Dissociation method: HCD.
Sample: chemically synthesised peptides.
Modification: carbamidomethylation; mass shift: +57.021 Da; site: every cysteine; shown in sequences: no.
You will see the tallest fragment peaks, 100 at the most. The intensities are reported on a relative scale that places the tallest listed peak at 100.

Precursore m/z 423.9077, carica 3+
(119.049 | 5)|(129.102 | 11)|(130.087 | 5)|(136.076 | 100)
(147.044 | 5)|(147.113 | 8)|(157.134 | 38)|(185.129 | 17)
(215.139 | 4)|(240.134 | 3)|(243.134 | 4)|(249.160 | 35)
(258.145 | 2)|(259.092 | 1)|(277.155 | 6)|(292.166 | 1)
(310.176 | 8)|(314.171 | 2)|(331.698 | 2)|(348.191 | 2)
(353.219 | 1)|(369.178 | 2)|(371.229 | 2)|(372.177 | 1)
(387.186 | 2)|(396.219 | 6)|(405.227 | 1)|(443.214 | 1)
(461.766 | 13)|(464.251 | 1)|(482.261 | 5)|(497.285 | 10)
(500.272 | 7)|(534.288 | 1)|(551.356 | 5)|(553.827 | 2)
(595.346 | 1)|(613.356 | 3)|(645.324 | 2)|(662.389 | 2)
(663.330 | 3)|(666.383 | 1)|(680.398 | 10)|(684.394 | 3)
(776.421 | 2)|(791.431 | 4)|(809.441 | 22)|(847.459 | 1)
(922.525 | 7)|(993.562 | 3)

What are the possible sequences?
YLALEEKLYK, 99%

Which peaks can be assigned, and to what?
  129.102 y1-H2O
  130.087 y1-NH3
  136.076 Imm-Y
  147.113 y1
  157.134 int. LA-CO
  185.129 int. LA
  215.139 int. LE-CO
  240.134 int. EK-H2O
  243.134 int. LE
  249.160 a2
  258.145 int. EK
  259.092 int. EE
  277.155 b2
  292.166 y2-H2O
  310.176 y2
  314.171 int. ALE
  331.698 y5-H2O++
  348.191 b3
  353.219 int. EKL-H2O
  369.178 int. EEK-H2O
  371.229 int. EKL
  372.177 int. LEE
  387.186 int. EEK
  396.219 y6-H2O++
  405.227 y6++
  443.214 int. ALEE
  461.766 y7++
  497.285 y8++
  500.272 int. LEEK
  551.356 y4
  553.827 y9++
  662.389 y5-H2O
  680.398 y5
  791.431 y6-H2O
  809.441 y6
  847.459 b7
  922.525 y7
  993.562 y8

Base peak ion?
The ion observed at m/z 136.076 is Imm-Y. It represents the immonium ion of tyrosine.

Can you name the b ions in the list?
b2, b3 and b7.

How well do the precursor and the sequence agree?
The mass error is -0.3 ppm, as the calculated m/z is 423.9078.

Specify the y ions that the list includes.
y1, y2, y4, y5, y6, y7, y8 and y9.